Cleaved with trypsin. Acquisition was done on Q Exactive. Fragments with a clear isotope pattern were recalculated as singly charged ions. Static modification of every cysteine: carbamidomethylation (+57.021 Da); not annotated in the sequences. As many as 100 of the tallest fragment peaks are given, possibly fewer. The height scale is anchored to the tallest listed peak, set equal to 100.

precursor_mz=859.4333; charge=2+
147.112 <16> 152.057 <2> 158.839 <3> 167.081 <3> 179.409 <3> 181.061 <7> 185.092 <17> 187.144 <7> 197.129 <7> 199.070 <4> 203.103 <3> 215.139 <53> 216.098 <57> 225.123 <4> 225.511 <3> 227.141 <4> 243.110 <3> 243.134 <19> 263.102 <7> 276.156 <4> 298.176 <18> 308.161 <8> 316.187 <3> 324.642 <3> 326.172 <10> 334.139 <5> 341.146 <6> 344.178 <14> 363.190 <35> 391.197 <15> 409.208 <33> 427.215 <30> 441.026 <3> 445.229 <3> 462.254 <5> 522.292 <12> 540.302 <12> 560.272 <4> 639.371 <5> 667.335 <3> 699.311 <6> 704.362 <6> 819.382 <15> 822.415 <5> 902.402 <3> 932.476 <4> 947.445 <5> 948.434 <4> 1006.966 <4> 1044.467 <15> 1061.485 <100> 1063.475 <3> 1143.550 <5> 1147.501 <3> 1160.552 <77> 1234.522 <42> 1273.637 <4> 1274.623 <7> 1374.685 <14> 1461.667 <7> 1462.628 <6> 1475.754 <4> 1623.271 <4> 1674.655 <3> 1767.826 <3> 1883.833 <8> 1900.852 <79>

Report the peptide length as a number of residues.
Its length is 15 residues.

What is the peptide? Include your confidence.
ELTTLVNQDQNVSEK
Reliability: 99%

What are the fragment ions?
y1 147.11
y2 276.16
y3 363.19
y4 462.25
y6 704.36
y7 819.38
y8 947.45
y9 1061.49
y10 1160.55
y11 1273.64
y12 1374.69
y13 1475.75
b2 243.13
b3 344.18
b4 445.23
y9-NH3 1044.47
b2-H2O 225.12
b3-H2O 326.17
b4-H2O 427.22
b5-H2O 540.30
b6-H2O 639.37
a2 215.14
a3 316.19
internal-TT-H2O 185.09
internal-TT 203.10
internal-NQ 243.11